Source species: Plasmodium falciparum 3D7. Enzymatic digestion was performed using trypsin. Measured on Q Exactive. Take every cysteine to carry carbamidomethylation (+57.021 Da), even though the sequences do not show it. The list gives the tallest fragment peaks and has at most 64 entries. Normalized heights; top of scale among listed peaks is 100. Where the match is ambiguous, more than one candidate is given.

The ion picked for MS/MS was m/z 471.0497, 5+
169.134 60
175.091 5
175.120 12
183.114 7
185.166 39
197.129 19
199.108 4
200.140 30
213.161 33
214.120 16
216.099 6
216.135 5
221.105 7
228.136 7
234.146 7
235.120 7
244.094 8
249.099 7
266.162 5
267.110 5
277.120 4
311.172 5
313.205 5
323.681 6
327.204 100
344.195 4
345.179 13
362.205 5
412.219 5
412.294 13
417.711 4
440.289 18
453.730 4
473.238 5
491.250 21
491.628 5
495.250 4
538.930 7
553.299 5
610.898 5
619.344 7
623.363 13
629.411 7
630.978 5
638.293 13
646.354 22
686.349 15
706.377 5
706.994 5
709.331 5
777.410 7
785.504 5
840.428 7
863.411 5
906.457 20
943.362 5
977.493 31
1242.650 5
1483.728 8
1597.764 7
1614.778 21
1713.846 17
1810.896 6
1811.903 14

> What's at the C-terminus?
Lysine, i.e. K.

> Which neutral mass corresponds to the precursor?
Take the m/z, subtract 1.00728, multiply what remains by 5, and you get 2350.212 Da.

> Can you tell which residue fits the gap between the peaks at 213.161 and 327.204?
Spacing 114.043 -> asparagine (N), residue mass 114.043.

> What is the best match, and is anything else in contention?
IVNITPVNEEHKAEASKEQSK
Confidence: almost certain
Runners-up: none close

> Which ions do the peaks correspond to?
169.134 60 int. PV-CO
175.091 5 n/a
175.120 12 n/a
183.114 7 n/a
185.166 39 a2+
197.129 19 int. PV
199.108 4 int. TP
200.140 30 int. KA
213.161 33 b2+
214.120 16 int. VN
216.099 6 int. QS
216.135 5 y2-H2O+
221.105 7 n/a
228.136 7 int. NI
234.146 7 y2+
235.120 7 n/a
244.094 8 int. NE
249.099 7 int. EH-H2O
266.162 5 int. HK
267.110 5 int. EH
277.120 4 n/a
311.172 5 int. PVN
313.205 5 n/a
323.681 6 n/a
327.204 100 b3+
344.195 4 y3-H2O+
345.179 13 y3-NH3+
362.205 5 y3+
412.219 5 int. TPVN
412.294 13 a4+
417.711 4 n/a
440.289 18 b4+
453.730 4 y8++
473.238 5 y4-H2O+
491.250 21 y4+
491.628 5 n/a
495.250 4 n/a
538.930 7 y14+++
553.299 5 y10++
610.898 5 n/a
619.344 7 y5+
623.363 13 n/a
629.411 7 n/a
630.978 5 n/a
638.293 13 n/a
646.354 22 n/a
686.349 15 y12++
706.377 5 y6+
706.994 5 n/a
709.331 5 n/a
777.410 7 y7+
785.504 5 n/a
840.428 7 n/a
863.411 5 n/a
906.457 20 y8+
943.362 5 n/a
977.493 31 y9+
1242.650 5 y11+
1483.728 8 n/a
1597.764 7 y14-NH3+
1614.778 21 y14+
1713.846 17 y15+
1810.896 6 y16+
1811.903 14 n/a

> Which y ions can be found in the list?
y2, y3, y4, y5, y6, y7, y8, y9, y10, y11, y12, y14, y15 and y16.

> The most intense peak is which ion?
Peak m/z 327.204 -> b3+: the first 3 residues (IVN), charge 1+.

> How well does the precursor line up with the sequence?
Calculation gives m/z 471.0498, hence an error of -0.3 ppm.